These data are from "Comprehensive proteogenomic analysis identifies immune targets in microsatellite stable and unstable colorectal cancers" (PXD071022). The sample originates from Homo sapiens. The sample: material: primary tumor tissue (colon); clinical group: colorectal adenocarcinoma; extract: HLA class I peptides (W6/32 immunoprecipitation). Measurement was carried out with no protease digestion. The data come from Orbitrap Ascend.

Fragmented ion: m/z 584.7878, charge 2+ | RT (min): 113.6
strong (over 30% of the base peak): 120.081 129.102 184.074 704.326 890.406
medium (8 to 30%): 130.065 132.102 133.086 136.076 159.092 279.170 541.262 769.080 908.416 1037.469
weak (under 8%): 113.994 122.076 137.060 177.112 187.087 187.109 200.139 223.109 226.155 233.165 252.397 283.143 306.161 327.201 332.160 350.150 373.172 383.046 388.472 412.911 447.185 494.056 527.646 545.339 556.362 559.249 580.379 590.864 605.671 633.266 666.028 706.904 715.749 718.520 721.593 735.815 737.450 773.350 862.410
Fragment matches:
132.102	y1 +L
279.170	y2 +F
373.172	b3 +KED
541.262	b5 +PA
704.326	b6 +Y
890.406	b7 +W
1037.469	b8 +F
862.410	a7
332.160	int. PAY
350.150	int. YW
447.185	int. DPAY
120.081	imm. F
136.076	imm. Y
159.092	imm. W
Assignment: KEDPAYWFL
P(correct): 0.99
Competing matches: none
PTMs: none; Calculated mass: 1167.5601 Da; Precursor error: +0.8 ppm; Bond coverage: 5 of 8; Source protein: SURP and G-patch domain-containing protein 2 (SUGP2, Q8IX01); Position in protein: 611-619; Protein's organism: Homo sapiens; Neutral mass: 1167.561 Da; Stretches of unproven order: K1-D3, P4-A5